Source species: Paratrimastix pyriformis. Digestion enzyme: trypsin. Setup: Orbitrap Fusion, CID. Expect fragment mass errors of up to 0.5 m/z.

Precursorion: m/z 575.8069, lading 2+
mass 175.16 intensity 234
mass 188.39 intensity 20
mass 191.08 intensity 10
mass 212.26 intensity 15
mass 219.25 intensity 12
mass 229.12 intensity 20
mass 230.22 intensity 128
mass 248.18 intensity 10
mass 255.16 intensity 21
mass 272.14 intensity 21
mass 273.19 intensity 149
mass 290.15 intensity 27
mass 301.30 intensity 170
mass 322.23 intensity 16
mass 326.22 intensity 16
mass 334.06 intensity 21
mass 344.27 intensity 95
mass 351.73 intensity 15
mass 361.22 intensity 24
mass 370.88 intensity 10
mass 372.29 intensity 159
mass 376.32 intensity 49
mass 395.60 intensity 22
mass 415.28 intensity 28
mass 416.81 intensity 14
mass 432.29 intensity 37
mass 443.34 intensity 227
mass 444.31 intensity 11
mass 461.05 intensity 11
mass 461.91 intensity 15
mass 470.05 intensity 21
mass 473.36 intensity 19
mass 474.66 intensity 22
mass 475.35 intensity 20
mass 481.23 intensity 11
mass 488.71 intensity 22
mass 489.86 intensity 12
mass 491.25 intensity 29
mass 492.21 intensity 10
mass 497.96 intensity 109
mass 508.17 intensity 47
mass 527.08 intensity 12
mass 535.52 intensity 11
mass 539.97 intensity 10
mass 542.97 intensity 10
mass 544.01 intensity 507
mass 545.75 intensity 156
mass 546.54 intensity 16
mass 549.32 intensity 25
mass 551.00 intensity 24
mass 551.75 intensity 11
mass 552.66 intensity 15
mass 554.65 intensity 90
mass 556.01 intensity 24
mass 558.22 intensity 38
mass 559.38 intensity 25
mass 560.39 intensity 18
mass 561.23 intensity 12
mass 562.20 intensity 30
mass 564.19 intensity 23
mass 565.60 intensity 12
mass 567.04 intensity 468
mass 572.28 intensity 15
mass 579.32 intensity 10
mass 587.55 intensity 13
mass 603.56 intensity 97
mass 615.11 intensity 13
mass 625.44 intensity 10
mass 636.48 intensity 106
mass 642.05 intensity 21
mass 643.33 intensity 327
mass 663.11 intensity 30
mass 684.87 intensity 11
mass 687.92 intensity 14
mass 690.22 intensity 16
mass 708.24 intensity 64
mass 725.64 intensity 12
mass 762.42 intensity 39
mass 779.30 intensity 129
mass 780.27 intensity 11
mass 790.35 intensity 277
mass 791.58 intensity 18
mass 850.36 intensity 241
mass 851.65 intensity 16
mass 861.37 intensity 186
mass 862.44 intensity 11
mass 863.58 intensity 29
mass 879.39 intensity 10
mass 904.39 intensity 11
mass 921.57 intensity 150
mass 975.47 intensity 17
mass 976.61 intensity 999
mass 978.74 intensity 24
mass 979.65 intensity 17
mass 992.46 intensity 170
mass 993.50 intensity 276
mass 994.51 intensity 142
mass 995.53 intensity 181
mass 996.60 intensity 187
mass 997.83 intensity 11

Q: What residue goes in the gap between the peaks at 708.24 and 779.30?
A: The spacing of 71.06 matches alanine (A), whose residue mass is 71.04.

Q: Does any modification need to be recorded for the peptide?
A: Yes, specifically a TMT 6/10/11-plex tag on the N-terminus.

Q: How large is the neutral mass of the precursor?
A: Using (m/z − 1.00728) × 2, the mass is 1149.599 Da.

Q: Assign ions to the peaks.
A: y1 = 175.16; y2 = 290.15; y3 = 361.22; y4 = 508.17; y6 = 708.24; y7 = 779.30; y8 = 850.36; b1 = 301.30; b2 = 372.29; b3 = 443.34; b5 = 643.33; b6 = 790.35; b7 = 861.37; b8 = 976.61; y2-H2O = 272.14; y4-NH3 = 491.25; y5-NH3 = 562.20; a1 = 273.19; a2 = 344.27; a3 = 415.28; parent-H2O^2 = 567.04; b3 isotope = 444.31; y4-NH3 isotope = 492.21; y7 isotope = 780.27; b7 isotope = 862.44

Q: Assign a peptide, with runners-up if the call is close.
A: (+229.16)-AAAEAFADR (prob. 99%)

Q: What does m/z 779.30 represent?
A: m/z 779.30: y7, the last 7 residues (AEAFADR), charge 1+.

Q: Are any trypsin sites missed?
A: Zero.

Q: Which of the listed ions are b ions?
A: b1, b2, b3, b5, b6, b7 and b8.